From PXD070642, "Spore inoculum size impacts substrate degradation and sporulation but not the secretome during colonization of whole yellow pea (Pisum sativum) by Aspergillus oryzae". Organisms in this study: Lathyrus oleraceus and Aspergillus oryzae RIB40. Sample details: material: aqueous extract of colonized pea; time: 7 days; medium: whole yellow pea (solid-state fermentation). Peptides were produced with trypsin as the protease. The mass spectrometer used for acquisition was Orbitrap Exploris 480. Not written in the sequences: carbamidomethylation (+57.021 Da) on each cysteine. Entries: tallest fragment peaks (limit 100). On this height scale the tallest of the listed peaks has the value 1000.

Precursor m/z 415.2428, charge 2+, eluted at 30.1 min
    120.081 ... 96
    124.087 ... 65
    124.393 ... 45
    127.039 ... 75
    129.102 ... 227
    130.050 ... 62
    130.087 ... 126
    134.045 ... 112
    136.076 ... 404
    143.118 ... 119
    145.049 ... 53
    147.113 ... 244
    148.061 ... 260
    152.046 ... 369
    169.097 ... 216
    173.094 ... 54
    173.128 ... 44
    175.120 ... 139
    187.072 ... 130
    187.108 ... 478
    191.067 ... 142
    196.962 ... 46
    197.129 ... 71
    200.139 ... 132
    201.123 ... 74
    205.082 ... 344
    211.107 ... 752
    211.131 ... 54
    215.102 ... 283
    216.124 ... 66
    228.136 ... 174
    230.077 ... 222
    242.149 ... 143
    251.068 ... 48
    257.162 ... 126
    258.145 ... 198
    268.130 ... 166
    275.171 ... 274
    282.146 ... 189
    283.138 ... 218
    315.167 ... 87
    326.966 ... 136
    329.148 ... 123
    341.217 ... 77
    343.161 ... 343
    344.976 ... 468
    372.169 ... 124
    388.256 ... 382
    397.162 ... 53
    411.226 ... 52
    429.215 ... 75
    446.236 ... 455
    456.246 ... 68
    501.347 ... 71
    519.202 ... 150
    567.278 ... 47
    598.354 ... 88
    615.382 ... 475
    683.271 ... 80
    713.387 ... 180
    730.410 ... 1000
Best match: VDNILQK
Posterior probability: 99%
Formula: C36H64N10O12 | Theoretical neutral mass: 828.4705 Da | Mass error: +0.6 ppm | Share of listed intensity explained: 41% | Measured neutral mass: 828.471 Da
Ion assignments: y6 (730.41), a2 (187.11), y5 (615.38), y3 (388.26), int. DNI (343.16), b2 (215.10), y2 (275.17), y1 (147.11), y1-H2O (129.10), y2-NH3 (258.15), y6-NH3 (713.39), y2-H2O (257.16), y1-NH3 (130.09), b3 (329.15), y5-NH3 (598.35), int. NIL (341.22), y4 (501.35), int. DNIL (456.25)